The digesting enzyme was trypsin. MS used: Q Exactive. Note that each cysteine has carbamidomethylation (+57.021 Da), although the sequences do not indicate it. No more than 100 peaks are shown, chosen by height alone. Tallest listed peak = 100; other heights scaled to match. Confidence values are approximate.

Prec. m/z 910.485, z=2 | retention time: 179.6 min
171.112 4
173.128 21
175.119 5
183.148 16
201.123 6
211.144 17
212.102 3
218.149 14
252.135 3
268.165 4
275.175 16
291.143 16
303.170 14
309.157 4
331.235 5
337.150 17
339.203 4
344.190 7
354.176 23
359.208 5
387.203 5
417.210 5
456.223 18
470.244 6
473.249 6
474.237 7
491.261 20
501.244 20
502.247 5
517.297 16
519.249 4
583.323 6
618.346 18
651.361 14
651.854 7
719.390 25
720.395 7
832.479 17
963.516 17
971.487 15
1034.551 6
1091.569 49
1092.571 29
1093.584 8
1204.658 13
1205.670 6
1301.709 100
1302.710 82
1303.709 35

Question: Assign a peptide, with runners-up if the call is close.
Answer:
#1 SLGGGFPIGAMLTTGEIAK, 0.99

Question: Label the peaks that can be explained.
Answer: 1301.709 = y13 | 1302.710 = y13 M+1 | 1091.569 = y11 | 1303.709 = y13 M+2 | 1092.571 = y11 M+1 | 719.390 = y7 | 354.176 = b5-H2O | 173.128 = a2 | 501.244 = b6-H2O | 491.261 = a6 | 618.346 = y6 | 211.144 = internal PI | 963.516 = y9 | 832.479 = y8 | 183.148 = internal PI-CO | 517.297 = y5 | 651.361 = y13^2 | 218.149 = y2 | 1204.658 = y12 | 1093.584 = y11 M+2 | 720.395 = y7 M+1 | 1034.551 = y10 | 473.249 = y9-H2O^2 | 470.244 = internal PIGAM | 201.123 = b2 | 1205.670 = y12 M+1 | 583.323 = internal PIGAML | 331.235 = y3 | 502.247 = b6-H2O M+1 | 268.165 = internal PIG | 519.249 = b6 | 339.203 = internal PIGA | 171.112 = internal LG

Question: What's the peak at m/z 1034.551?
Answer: It is y10 at m/z 1034.551: the last 10 residues (AMLTTGEIAK), charge 1+.

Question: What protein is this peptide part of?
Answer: Succinylornithine transaminase/acetylornithine aminotransferase (aruC, O30508), residues 256 to 274.

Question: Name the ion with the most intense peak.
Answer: The ion y13 gives the peak at m/z 1301.709; it corresponds to the last 13 residues (PIGAMLTTGEIAK), charge 1+.